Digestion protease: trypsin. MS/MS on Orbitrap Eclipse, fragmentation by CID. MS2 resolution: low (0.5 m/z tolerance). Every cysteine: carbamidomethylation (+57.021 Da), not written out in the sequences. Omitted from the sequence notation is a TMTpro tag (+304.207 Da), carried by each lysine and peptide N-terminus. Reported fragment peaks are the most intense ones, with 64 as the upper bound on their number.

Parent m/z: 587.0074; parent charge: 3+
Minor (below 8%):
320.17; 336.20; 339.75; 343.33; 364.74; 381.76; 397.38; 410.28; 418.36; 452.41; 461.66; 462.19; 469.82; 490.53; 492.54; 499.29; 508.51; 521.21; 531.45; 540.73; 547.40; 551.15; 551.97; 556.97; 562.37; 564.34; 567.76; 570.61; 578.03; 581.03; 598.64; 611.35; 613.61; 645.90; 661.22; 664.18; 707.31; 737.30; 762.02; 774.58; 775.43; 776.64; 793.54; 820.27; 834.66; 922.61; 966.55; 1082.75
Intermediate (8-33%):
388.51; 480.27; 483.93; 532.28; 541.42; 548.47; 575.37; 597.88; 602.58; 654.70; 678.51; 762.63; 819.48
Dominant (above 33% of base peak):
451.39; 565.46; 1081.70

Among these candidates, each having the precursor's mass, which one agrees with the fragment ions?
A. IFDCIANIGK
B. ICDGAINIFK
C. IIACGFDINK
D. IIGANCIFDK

Result: C, IIACGFDINK. For the b and y ions, the match counts are 6 for A, 5 for B, 14 for C and 4 for D.

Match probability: 99%
Matched peaks:
451.39 y1+
565.46 y2+
678.51 y3+
339.75 y3++
793.54 y4+
499.29 y6++
418.36 b1+
531.45 b2+
602.58 b3+
762.63 b4+
819.48 b5+
410.28 b5++
966.55 b6+
483.93 b6++
1081.70 b7+
541.42 b7++
597.88 b8++
654.70 b9++
547.40 y2-H2O+
548.47 y2-NH3+
922.61 y5-H2O+
532.28 b7-H2O++
452.41 y1+ isotope
1082.75 b7+ isotope